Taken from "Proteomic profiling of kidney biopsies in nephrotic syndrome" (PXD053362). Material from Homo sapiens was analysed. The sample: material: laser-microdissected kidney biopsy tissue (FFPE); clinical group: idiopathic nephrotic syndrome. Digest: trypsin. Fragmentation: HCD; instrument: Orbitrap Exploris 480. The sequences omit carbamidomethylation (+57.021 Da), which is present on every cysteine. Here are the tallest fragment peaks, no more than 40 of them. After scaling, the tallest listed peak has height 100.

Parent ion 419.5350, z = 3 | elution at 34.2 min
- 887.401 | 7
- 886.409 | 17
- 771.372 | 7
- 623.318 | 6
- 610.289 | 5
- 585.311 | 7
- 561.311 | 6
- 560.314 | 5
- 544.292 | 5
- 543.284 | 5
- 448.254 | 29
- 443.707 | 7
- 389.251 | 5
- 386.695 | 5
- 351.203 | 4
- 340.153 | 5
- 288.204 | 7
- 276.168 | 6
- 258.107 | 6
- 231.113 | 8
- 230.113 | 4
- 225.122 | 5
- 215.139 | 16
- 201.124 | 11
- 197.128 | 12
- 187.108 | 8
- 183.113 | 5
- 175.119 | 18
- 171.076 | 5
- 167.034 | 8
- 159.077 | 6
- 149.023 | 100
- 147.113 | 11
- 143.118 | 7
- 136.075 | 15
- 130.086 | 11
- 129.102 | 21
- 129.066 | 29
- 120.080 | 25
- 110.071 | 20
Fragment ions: 110.071 imm. H | 120.080 imm. F | 129.066 b2 | 129.102 y1-H2O | 130.086 y1-NH3 | 147.113 y1 | 230.113 a3 | 258.107 b3 | 276.168 y2-H2O | 351.203 y3 | 443.707 y8 2+ | 448.254 y4 | 585.311 y5 | 771.372 y7 | 886.409 y8
Peptide call: GAELDADHPGFK
ID confidence: 99%
Modified residues: none; Calculated monoisotopic mass: 1255.5833 Da; Precursor error: -0.1 ppm; Matched intensity: 42%; Peptide ends: one end was not made by the enzyme